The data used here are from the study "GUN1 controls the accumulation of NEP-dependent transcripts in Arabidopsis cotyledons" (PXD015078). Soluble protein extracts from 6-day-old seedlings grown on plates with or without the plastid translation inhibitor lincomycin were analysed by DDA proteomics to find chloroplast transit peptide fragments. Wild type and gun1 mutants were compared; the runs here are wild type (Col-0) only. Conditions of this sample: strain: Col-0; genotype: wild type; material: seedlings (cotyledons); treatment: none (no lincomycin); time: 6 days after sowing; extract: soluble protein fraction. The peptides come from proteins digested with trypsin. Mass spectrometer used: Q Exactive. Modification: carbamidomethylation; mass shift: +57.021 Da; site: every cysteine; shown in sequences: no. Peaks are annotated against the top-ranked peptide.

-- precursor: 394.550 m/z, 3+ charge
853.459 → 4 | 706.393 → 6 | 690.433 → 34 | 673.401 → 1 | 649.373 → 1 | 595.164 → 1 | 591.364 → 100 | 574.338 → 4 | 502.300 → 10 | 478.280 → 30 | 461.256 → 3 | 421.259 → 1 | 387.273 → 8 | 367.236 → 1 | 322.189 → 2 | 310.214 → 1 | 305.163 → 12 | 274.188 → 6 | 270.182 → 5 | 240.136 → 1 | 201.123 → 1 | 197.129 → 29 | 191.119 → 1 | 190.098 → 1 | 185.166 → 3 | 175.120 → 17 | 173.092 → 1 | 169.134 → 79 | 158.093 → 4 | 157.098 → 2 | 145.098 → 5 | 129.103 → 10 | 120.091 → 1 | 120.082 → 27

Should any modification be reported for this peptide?
None to report.

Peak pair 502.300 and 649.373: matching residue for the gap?
The gap amounts to 147.073; the matching residue is phenylalanine (F) at residue mass 147.068.

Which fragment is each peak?
* 120.08 = immonium F
* 175.12 = y1
* 129.10 = a2
* 502.30 = y4
* 387.27 = y3
* 274.19 = y2
* 706.39 = y6
* 158.09 = y1-NH3
* 853.46 = y7
* 157.10 = b2
* 649.37 = y5
* 240.14 = b3-H2O

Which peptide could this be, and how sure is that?
1. GVTAFGFDLVR (firm, 99%)

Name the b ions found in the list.
b2.

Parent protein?
5-methyltetrahydropteroyltriglutamate--homocysteine methyltransferase 1 (MS1, O50008), residues 260 to 270; number of other genes with the same peptide: 4.